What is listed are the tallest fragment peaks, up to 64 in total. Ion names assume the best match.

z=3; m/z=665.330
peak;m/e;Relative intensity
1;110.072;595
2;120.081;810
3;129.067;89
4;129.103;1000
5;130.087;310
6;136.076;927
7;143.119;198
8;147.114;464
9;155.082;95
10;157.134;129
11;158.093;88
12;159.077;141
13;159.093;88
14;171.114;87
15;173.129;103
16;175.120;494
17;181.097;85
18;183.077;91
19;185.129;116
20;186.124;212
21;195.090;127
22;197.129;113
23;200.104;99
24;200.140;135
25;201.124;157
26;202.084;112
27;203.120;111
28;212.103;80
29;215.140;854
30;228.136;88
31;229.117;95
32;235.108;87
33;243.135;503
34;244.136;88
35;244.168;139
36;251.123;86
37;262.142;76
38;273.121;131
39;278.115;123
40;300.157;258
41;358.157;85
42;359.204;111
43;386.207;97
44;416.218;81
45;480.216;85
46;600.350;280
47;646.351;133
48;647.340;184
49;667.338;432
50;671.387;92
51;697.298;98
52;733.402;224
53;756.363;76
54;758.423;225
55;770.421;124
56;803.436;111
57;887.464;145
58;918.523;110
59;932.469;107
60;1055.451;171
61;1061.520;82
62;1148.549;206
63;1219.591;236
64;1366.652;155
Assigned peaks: 147.11 y(1), 803.44 y(7), 932.47 y(8), 1061.52 y(9), 1148.55 y(10), 1219.59 y(11), 1366.65 y(12), 243.14 b(2), 129.10 y(1)-H2O, 130.09 y(1)-NH3, 215.14 a(2), 273.12 ASN internal, 386.21 ASNL internal, 120.08 Imm-F
Assignment: LEASNLFASEEAEEQAKK
Assignment confidence: 90%
Elemental formula: C85H136N22O33
Cleavages seen: 8 of 17
Neutral mass: 1992.968 Da
Order not shown by the fragments: L1-E2, A3-L6, A12-K17

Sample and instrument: The protease here was trypsin. Which fragmentation method? HCD.